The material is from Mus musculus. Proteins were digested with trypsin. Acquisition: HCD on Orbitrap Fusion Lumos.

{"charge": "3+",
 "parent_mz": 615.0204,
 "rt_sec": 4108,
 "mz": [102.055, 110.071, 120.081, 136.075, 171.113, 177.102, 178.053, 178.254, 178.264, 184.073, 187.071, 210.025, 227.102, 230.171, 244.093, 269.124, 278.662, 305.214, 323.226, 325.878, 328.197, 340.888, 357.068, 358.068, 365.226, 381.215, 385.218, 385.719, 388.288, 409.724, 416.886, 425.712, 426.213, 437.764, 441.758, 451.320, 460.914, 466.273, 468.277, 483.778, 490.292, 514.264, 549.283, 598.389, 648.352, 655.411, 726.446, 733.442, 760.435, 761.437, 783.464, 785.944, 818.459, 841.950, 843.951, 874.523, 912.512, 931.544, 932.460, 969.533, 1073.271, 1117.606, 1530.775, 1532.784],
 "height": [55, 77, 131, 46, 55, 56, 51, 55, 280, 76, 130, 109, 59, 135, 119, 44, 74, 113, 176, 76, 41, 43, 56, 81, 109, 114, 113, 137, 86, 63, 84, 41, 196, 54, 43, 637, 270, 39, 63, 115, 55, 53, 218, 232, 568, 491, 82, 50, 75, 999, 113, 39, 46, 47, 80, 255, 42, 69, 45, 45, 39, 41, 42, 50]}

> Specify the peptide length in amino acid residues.
It has 12 residues.

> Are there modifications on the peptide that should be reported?
Yes, the following: a TMTpro tag on the N-terminus, deamidation on N2 and a TMTpro tag on K12.

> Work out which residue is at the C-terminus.
That is lysine (K).

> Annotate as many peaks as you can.
451.320 [y1]; 598.389 [y2]; 655.411 [y3]; 726.446 [y4]; 783.464 [y5]; 912.512 [y6]; 969.533 [y7]; 549.283 [b2]; 648.352 [b3]; 761.437 [b4]; 874.523 [b5]; 931.544 [b6]; 1117.606 [b8]; 733.442 [a4]; 171.113 [internal IG]; 187.071 [internal GE]; 244.093 [internal GEG]; 102.055 [imm. E]; 120.081 [imm. F]; 305.214 [cleaved tag]

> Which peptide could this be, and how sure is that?
(tmtpro)-EN(deam)VLIGEGAGFK(tmtpro) (prob. 98%)

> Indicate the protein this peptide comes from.
Medium-chain specific acyl-CoA dehydrogenase, mitochondrial (Acadm, P45952), residues 260 to 271.

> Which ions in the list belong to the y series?
y1, y2, y3, y4, y5, y6 and y7.

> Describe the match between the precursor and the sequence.
A theoretical m/z of 615.0201 puts the error at +0.5 ppm.